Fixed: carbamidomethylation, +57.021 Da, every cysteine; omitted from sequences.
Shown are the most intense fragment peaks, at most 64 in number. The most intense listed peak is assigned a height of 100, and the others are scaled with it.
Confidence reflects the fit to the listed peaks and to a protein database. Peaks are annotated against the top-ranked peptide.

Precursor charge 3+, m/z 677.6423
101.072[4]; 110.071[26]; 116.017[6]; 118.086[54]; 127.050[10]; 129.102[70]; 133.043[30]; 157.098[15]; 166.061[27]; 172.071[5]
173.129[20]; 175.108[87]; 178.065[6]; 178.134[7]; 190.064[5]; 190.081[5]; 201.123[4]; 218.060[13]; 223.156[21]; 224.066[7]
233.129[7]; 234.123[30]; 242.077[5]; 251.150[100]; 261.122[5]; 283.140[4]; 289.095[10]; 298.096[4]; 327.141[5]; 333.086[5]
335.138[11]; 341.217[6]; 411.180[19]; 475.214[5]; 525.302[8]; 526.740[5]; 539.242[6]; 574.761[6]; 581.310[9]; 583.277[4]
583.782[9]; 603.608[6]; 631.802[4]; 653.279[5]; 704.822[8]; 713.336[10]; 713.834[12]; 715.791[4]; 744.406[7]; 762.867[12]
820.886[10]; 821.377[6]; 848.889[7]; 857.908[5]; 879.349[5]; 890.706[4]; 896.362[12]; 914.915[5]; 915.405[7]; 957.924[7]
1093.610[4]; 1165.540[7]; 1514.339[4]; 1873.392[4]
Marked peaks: {"Q immonium": 101.072, "H immonium": 110.071, "y1": 118.086, "C(cam) immonium": 133.043, "y2-H2O": 157.098, "y2": 175.108, "int(GC-CO)": 190.064, "int(GC)": 218.060, "a2": 223.156, "b2": 251.150, "b4-H2O++": 261.122, "int(CQ)": 289.095, "int(HC)": 298.096, "b5++": 327.141, "int(DGC)": 333.086, "y3": 335.138, "b3": 411.180, "int(PYVD)": 475.214, "b4": 539.242, "b9-NH3++": 574.761, "b9++": 583.277, "b10++": 631.802, "b5": 653.279, "b11-NH3++": 704.822, "b11++": 713.336, "b11++ M+1": 713.834, "b12++": 762.867, "b14++": 848.889, "b7-NH3": 879.349, "b7": 896.362, "b9": 1165.540}
Leading candidate: LHCQNQDLRPYVDGCGV (secure)
Explained intensity: 62% | Bonds covered: 12 of 16 | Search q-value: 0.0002 | Neutral mass: 2029.905 Da

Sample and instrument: The sample was sourced from Salmo salar. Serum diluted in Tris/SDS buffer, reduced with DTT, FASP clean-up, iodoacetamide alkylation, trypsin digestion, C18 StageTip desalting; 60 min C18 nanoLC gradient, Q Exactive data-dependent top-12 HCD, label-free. Sample details: material: blood serum. Peptides were produced with trypsin as the protease. Tandem mass spectra were obtained on Q Exactive by means of HCD fragmentation.